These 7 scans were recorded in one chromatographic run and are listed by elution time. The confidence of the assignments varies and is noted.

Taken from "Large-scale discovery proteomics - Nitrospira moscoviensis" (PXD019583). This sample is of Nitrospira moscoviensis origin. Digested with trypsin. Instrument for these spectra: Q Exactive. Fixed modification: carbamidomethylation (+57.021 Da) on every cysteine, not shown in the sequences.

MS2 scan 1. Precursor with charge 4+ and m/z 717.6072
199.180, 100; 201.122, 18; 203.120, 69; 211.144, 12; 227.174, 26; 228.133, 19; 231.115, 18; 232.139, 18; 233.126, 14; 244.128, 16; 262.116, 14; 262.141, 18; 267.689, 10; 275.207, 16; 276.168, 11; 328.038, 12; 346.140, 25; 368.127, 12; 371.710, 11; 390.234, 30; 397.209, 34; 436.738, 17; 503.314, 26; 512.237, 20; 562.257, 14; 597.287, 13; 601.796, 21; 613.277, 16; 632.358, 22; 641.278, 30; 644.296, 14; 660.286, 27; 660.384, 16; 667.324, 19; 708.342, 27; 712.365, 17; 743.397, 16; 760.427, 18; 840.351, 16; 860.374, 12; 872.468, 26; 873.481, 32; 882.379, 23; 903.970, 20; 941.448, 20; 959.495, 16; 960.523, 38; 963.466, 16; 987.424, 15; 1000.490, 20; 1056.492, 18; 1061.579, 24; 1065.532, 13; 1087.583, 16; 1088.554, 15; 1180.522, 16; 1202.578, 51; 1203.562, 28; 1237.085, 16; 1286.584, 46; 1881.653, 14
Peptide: ILPALDDEFAKDCGPYTSLQEIKDK as its M+1 isotope
Match probability: 90%
Lower-ranked matches: none close
Marked peaks:
199.180, 100 a2; 201.122, 18 ?; 203.120, 69 ?; 211.144, 12 ?; 227.174, 26 b2; 228.133, 19 ?; 231.115, 18 ?; 232.139, 18 ?; 233.126, 14 ?; 244.128, 16 y2-18; 262.116, 14 ?; 262.141, 18 y2; 267.689, 10 ?; 275.207, 16 ?; 276.168, 11 ?; 328.038, 12 ?; 346.140, 25 ?; 368.127, 12 ?; 371.710, 11 y6-18(2+); 390.234, 30 y3; 397.209, 34 internal PALD; 436.738, 17 ?; 503.314, 26 y4; 512.237, 20 internal PALDD; 562.257, 14 ?; 597.287, 13 ?; 601.796, 21 ?; 613.277, 16 ?; 632.358, 22 y5; 641.278, 30 internal PALDDE; 644.296, 14 ?; 660.286, 27 ?; 660.384, 16 ?; 667.324, 19 y17(3+); 708.342, 27 ?; 712.365, 17 ?; 743.397, 16 y6-17; 760.427, 18 y6; 840.351, 16 ?; 860.374, 12 ?; 872.468, 26 ?; 873.481, 32 ?; 882.379, 23 ?; 903.970, 20 ?; 941.448, 20 ?; 959.495, 16 ?; 960.523, 38 y8; 963.466, 16 ?; 987.424, 15 ?; 1000.490, 20 y17(2+); 1056.492, 18 y18-17(2+); 1061.579, 24 y9; 1065.532, 13 ?; 1087.583, 16 ?; 1088.554, 15 ?; 1180.522, 16 ?; 1202.578, 51 ?; 1203.562, 28 ?; 1237.085, 16 ?; 1286.584, 46 ?; 1881.653, 14 ?

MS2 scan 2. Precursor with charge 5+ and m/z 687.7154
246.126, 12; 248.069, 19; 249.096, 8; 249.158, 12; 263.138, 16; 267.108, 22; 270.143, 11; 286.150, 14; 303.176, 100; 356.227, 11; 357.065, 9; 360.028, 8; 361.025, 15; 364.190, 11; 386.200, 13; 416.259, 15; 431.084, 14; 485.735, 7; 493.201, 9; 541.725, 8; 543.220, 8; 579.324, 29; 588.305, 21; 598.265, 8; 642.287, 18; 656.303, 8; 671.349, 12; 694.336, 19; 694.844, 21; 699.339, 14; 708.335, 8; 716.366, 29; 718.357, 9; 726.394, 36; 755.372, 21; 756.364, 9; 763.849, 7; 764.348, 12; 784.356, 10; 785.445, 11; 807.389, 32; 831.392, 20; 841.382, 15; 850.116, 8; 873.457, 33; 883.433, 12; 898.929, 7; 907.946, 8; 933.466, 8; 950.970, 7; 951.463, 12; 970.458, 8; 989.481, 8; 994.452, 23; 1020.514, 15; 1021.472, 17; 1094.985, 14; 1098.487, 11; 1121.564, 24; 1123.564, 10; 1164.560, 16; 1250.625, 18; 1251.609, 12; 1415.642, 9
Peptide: VFEHELQSCLFSCIHEGGHGLYDQGLDQR as its M+3 isotope
Match probability: 99%
Lower-ranked matches: none close
Marked peaks:
246.126, 12 ?; 248.069, 19 ?; 249.096, 8 ?; 249.158, 12 ?; 263.138, 16 ?; 267.108, 22 ?; 270.143, 11 ?; 286.150, 14 y2-17; 303.176, 100 y2; 356.227, 11 ?; 357.065, 9 ?; 360.028, 8 ?; 361.025, 15 ?; 364.190, 11 ?; 386.200, 13 ?; 416.259, 15 ?; 431.084, 14 ?; 485.735, 7 b8(2+); 493.201, 9 ?; 541.725, 8 ?; 543.220, 8 internal FEHE; 579.324, 29 ?; 588.305, 21 y5; 598.265, 8 ?; 642.287, 18 b5; 656.303, 8 ?; 671.349, 12 ?; 694.336, 19 ?; 694.844, 21 ?; 699.339, 14 y6-17; 708.335, 8 y13(2+); 716.366, 29 y6; 718.357, 9 ?; 726.394, 36 ?; 755.372, 21 b6; 756.364, 9 ?; 763.849, 7 y14-18(2+); 764.348, 12 y14-17(2+); 784.356, 10 ?; 785.445, 11 ?; 807.389, 32 ?; 831.392, 20 y7; 841.382, 15 y15(2+); 850.116, 8 ?; 873.457, 33 ?; 883.433, 12 b7; 898.929, 7 ?; 907.946, 8 ?; 933.466, 8 ?; 950.970, 7 ?; 951.463, 12 ?; 970.458, 8 b8; 989.481, 8 ?; 994.452, 23 y8; 1020.514, 15 ?; 1021.472, 17 y18(2+); 1094.985, 14 y19(2+); 1098.487, 11 ?; 1121.564, 24 ?; 1123.564, 10 ?; 1164.560, 16 y10; 1250.625, 18 ?; 1251.609, 12 ?; 1415.642, 9 y13

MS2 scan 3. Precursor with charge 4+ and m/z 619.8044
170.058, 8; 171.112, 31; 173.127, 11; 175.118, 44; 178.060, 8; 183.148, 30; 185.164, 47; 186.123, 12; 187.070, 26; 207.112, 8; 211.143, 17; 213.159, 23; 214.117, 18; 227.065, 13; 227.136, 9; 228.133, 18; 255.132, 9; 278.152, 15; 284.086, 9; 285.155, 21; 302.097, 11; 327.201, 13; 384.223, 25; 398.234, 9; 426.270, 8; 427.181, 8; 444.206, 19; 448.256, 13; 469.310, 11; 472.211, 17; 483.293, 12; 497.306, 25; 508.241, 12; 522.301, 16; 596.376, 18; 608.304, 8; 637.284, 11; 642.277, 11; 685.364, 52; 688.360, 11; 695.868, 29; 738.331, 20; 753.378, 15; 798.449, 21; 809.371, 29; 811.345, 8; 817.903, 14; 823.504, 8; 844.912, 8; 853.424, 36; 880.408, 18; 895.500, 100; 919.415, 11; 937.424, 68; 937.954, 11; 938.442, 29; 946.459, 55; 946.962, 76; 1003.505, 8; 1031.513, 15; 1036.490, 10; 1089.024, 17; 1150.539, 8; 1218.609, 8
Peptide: IGEDGLWAEDRW(ox)HPLYYAIR
Match probability: 70%
Lower-ranked matches: other (30%)
Marked peaks:
170.058, 8 ?; 171.112, 31 b2; 173.127, 11 ?; 175.118, 44 y1; 178.060, 8 ?; 183.148, 30 ?; 185.164, 47 ?; 186.123, 12 ?; 187.070, 26 ?; 207.112, 8 ?; 211.143, 17 ?; 213.159, 23 ?; 214.117, 18 ?; 227.065, 13 ?; 227.136, 9 ?; 228.133, 18 ?; 255.132, 9 ?; 278.152, 15 ?; 284.086, 9 internal GED-18; 285.155, 21 ?; 302.097, 11 internal GED; 327.201, 13 ?; 384.223, 25 ?; 398.234, 9 ?; 426.270, 8 ?; 427.181, 8 ?; 444.206, 19 ?; 448.256, 13 y7(2+); 469.310, 11 ?; 472.211, 17 internal AEDR; 483.293, 12 ?; 497.306, 25 ?; 508.241, 12 ?; 522.301, 16 y4; 596.376, 18 ?; 608.304, 8 internal PLYYA; 637.284, 11 ?; 642.277, 11 ?; 685.364, 52 y5; 688.360, 11 ?; 695.868, 29 y10(2+); 738.331, 20 ?; 753.378, 15 y11(2+); 798.449, 21 y6; 809.371, 29 ?; 811.345, 8 ?; 817.903, 14 y12(2+); 823.504, 8 ?; 844.912, 8 y13-17(2+); 853.424, 36 y13(2+); 880.408, 18 ?; 895.500, 100 y7; 919.415, 11 ?; 937.424, 68 ?; 937.954, 11 y14-17(2+); 938.442, 29 ?; 946.459, 55 y14(2+); 946.962, 76 y14(2+) iso1; 1003.505, 8 ?; 1031.513, 15 y16(2+); 1036.490, 10 ?; 1089.024, 17 y17(2+); 1150.539, 8 ?; 1218.609, 8 ?

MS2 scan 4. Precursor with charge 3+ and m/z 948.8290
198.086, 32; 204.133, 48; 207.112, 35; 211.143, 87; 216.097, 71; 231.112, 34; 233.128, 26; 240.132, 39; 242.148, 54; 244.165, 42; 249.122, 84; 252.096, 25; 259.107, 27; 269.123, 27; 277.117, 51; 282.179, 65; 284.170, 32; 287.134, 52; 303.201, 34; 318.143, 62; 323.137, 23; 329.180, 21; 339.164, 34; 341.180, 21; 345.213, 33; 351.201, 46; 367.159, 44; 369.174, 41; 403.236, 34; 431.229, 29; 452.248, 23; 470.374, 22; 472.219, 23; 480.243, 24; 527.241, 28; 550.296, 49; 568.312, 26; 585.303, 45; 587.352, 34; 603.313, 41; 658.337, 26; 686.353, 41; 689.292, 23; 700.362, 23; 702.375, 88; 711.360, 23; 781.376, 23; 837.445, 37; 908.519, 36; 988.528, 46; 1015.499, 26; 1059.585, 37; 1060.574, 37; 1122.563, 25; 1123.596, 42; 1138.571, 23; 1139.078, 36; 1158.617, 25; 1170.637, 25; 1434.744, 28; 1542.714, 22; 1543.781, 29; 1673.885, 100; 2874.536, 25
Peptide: QSAPLAPYGLTAPAAEFVATGKN(deam)GQVVGK as its M+1 isotope
Match probability: 90%
Lower-ranked matches: none close
Marked peaks:
198.086, 32 b2-18; 204.133, 48 y2; 207.112, 35 ?; 211.143, 87 ?; 216.097, 71 b2; 231.112, 34 ?; 233.128, 26 ?; 240.132, 39 internal APA; 242.148, 54 ?; 244.165, 42 ?; 249.122, 84 ?; 252.096, 25 ?; 259.107, 27 ?; 269.123, 27 b3-18; 277.117, 51 ?; 282.179, 65 internal APL; 284.170, 32 ?; 287.134, 52 b3; 303.201, 34 y3; 318.143, 62 internal PYG; 323.137, 23 ?; 329.180, 21 internal VATG; 339.164, 34 ?; 341.180, 21 internal TAPA; 345.213, 33 ?; 351.201, 46 ?; 367.159, 44 b4-17; 369.174, 41 internal PAAE; 403.236, 34 ?; 431.229, 29 internal PYGL; 452.248, 23 ?; 470.374, 22 ?; 472.219, 23 ?; 480.243, 24 b5-17; 527.241, 28 ?; 550.296, 49 b6-18; 568.312, 26 b6; 585.303, 45 ?; 587.352, 34 y6; 603.313, 41 internal PYGLTA; 658.337, 26 ?; 686.353, 41 ?; 689.292, 23 ?; 700.362, 23 ?; 702.375, 88 y7; 711.360, 23 ?; 781.376, 23 ?; 837.445, 37 y17(2+); 908.519, 36 ?; 988.528, 46 y10; 1015.499, 26 ?; 1059.585, 37 y11; 1060.574, 37 ?; 1122.563, 25 ?; 1123.596, 42 ?; 1138.571, 23 ?; 1139.078, 36 ?; 1158.617, 25 ?; 1170.637, 25 b12; 1434.744, 28 y14; 1542.714, 22 ?; 1543.781, 29 ?; 1673.885, 100 y17; 2874.536, 25 ?

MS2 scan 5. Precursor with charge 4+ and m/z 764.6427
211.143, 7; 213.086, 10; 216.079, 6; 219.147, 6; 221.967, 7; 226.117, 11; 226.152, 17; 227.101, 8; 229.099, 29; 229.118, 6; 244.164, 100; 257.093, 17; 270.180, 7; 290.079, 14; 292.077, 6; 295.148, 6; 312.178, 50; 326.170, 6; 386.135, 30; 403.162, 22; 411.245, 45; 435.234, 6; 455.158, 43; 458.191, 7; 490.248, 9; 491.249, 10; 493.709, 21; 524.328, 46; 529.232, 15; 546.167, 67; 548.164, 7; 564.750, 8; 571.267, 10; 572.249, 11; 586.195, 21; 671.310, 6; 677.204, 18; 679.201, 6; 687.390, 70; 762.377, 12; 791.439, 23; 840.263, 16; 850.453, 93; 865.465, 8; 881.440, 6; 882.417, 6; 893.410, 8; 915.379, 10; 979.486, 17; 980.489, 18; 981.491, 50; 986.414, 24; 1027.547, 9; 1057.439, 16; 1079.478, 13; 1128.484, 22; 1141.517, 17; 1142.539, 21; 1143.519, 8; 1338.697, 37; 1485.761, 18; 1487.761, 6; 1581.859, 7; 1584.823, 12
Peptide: YAHAEVEDAAAVVFPVDDVFRPLIADPK as its M+1 isotope
Match probability: 90%
Lower-ranked matches: none close
Marked peaks:
211.143, 7 ?; 213.086, 10 ?; 216.079, 6 ?; 219.147, 6 ?; 221.967, 7 ?; 226.117, 11 ?; 226.152, 17 y2-18; 227.101, 8 ?; 229.099, 29 ?; 229.118, 6 ?; 244.164, 100 y2; 257.093, 17 ?; 270.180, 7 internal AVV; 290.079, 14 ?; 292.077, 6 ?; 295.148, 6 ?; 312.178, 50 ?; 326.170, 6 ?; 386.135, 30 ?; 403.162, 22 ?; 411.245, 45 ?; 435.234, 6 ?; 455.158, 43 ?; 458.191, 7 b8(2+); 490.248, 9 ?; 491.249, 10 ?; 493.709, 21 b9(2+); 524.328, 46 ?; 529.232, 15 b10(2+); 546.167, 67 ?; 548.164, 7 ?; 564.750, 8 b11(2+); 571.267, 10 ?; 572.249, 11 b5; 586.195, 21 ?; 671.310, 6 b6; 677.204, 18 ?; 679.201, 6 ?; 687.390, 70 ?; 762.377, 12 ?; 791.439, 23 y14(2+); 840.263, 16 ?; 850.453, 93 ?; 865.465, 8 ?; 881.440, 6 ?; 882.417, 6 ?; 893.410, 8 ?; 915.379, 10 b8; 979.486, 17 ?; 980.489, 18 ?; 981.491, 50 ?; 986.414, 24 b9; 1027.547, 9 ?; 1057.439, 16 b10; 1079.478, 13 ?; 1128.484, 22 b11; 1141.517, 17 ?; 1142.539, 21 b21-18(2+); 1143.519, 8 ?; 1338.697, 37 ?; 1485.761, 18 ?; 1487.761, 6 ?; 1581.859, 7 y14; 1584.823, 12 ?

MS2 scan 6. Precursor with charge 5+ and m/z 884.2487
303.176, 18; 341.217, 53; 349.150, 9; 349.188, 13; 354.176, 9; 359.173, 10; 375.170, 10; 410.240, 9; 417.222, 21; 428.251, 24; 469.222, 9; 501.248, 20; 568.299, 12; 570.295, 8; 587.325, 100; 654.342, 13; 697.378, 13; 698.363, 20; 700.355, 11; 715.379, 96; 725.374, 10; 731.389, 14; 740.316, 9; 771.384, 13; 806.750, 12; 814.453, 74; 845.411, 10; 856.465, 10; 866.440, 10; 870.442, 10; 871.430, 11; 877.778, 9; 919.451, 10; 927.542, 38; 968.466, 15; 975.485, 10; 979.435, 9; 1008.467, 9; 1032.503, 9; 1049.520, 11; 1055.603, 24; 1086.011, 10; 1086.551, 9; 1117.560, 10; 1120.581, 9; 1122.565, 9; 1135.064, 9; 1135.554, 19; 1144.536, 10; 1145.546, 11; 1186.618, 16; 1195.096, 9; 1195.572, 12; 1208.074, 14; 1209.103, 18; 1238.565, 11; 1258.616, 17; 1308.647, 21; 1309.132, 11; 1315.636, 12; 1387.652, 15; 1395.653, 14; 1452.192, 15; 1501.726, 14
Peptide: NILCLTGDYPTVGDHKEAKPVYDLDSVQVMQLVQGLNAGR as its M+3 isotope
Match probability: 90%
Lower-ranked matches: none close
Marked peaks:
303.176, 18 y3; 341.217, 53 b3; 349.150, 9 ?; 349.188, 13 ?; 354.176, 9 ?; 359.173, 10 internal QVM; 375.170, 10 internal CLT; 410.240, 9 ?; 417.222, 21 y4; 428.251, 24 ?; 469.222, 9 ?; 501.248, 20 b4; 568.299, 12 ?; 570.295, 8 y6-17; 587.325, 100 y6; 654.342, 13 ?; 697.378, 13 b6-18; 698.363, 20 b6-17; 700.355, 11 ?; 715.379, 96 b6; 725.374, 10 ?; 731.389, 14 ?; 740.316, 9 ?; 771.384, 13 ?; 806.750, 12 ?; 814.453, 74 y8; 845.411, 10 ?; 856.465, 10 ?; 866.440, 10 ?; 870.442, 10 ?; 871.430, 11 ?; 877.778, 9 ?; 919.451, 10 ?; 927.542, 38 y9; 968.466, 15 ?; 975.485, 10 ?; 979.435, 9 ?; 1008.467, 9 ?; 1032.503, 9 ?; 1049.520, 11 ?; 1055.603, 24 y10; 1086.011, 10 ?; 1086.551, 9 ?; 1117.560, 10 ?; 1120.581, 9 ?; 1122.565, 9 ?; 1135.064, 9 ?; 1135.554, 19 ?; 1144.536, 10 ?; 1145.546, 11 ?; 1186.618, 16 y11; 1195.096, 9 ?; 1195.572, 12 ?; 1208.074, 14 ?; 1209.103, 18 ?; 1238.565, 11 ?; 1258.616, 17 ?; 1308.647, 21 ?; 1309.132, 11 ?; 1315.636, 12 ?; 1387.652, 15 b13-17; 1395.653, 14 ?; 1452.192, 15 ?; 1501.726, 14 ?

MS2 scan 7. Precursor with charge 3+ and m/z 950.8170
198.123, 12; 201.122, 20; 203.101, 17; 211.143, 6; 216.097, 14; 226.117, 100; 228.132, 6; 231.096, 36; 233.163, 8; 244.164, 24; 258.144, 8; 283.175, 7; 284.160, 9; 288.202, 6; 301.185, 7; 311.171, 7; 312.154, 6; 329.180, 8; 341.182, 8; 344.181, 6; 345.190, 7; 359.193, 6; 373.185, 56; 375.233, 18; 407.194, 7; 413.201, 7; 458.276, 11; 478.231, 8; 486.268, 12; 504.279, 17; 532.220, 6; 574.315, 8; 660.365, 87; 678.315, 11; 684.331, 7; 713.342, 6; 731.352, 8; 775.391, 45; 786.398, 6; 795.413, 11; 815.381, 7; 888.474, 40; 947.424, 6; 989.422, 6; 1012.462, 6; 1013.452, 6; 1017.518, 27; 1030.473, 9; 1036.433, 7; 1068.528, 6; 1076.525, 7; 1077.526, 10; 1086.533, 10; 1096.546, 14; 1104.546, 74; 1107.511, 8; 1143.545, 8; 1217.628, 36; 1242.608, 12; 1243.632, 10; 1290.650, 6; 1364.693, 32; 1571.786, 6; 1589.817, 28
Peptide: GTGISSDIESTIVPQFLSEIDGVESLR as its M+1 isotope
Match probability: 99%
Lower-ranked matches: none close
Marked peaks:
198.123, 12 internal PQ-28; 201.122, 20 internal IS; 203.101, 17 ?; 211.143, 6 ?; 216.097, 14 b3; 226.117, 100 internal PQ; 228.132, 6 ?; 231.096, 36 ?; 233.163, 8 ?; 244.164, 24 ?; 258.144, 8 internal GIS; 283.175, 7 ?; 284.160, 9 ?; 288.202, 6 y2; 301.185, 7 a4; 311.171, 7 b4-18; 312.154, 6 ?; 329.180, 8 b4; 341.182, 8 ?; 344.181, 6 ?; 345.190, 7 ?; 359.193, 6 internal TGIS; 373.185, 56 internal PQF; 375.233, 18 y3; 407.194, 7 ?; 413.201, 7 ?; 458.276, 11 ?; 478.231, 8 ?; 486.268, 12 y4-18; 504.279, 17 y4; 532.220, 6 ?; 574.315, 8 ?; 660.365, 87 y6; 678.315, 11 ?; 684.331, 7 ?; 713.342, 6 b8-18; 731.352, 8 b8; 775.391, 45 y7; 786.398, 6 y14-18(2+); 795.413, 11 y14(2+); 815.381, 7 ?; 888.474, 40 y8; 947.424, 6 b10; 989.422, 6 ?; 1012.462, 6 ?; 1013.452, 6 ?; 1017.518, 27 y9; 1030.473, 9 b11-18; 1036.433, 7 ?; 1068.528, 6 ?; 1076.525, 7 ?; 1077.526, 10 ?; 1086.533, 10 y10-18; 1096.546, 14 ?; 1104.546, 74 y10; 1107.511, 8 ?; 1143.545, 8 b12-18; 1217.628, 36 y11; 1242.608, 12 b13-18; 1243.632, 10 ?; 1290.650, 6 ?; 1364.693, 32 y12; 1571.786, 6 y14-18; 1589.817, 28 y14